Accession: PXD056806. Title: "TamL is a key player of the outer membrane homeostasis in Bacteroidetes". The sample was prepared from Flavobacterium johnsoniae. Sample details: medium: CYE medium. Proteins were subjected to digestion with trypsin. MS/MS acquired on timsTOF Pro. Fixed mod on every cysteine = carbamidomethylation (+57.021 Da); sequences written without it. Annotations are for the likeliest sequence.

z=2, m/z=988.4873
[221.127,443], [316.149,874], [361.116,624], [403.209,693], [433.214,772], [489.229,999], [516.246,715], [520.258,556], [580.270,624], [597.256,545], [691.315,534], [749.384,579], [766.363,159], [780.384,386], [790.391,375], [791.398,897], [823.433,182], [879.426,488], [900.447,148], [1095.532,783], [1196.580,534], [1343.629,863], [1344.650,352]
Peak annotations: y4 (520.258) | y6 +GN (691.315) | y7 +V (790.391) | y10 +FAS (1095.532) | y11 +T (1196.580) | y12 +F (1343.629) | b3 +SLD (316.149) | b7 (780.384) | y16-H2O²⁺ (879.426) | b5-H2O (516.246) | int NDM (361.116)
Best match: SLDFAVFTFASVGNDMVR (prob. 0.90)
Modified residues: none
Molecular formula: C89H134N22O27S
Theoretical neutral mass: 1974.9509 Da
Explained intensity: 51%
Cleavages seen: 7 of 17
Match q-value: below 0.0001
Taxon: Flavobacterium johnsoniae
Residues whose order the peaks leave open: S1-D3, F4-V6, F9-S11, G13-N14, D15-R18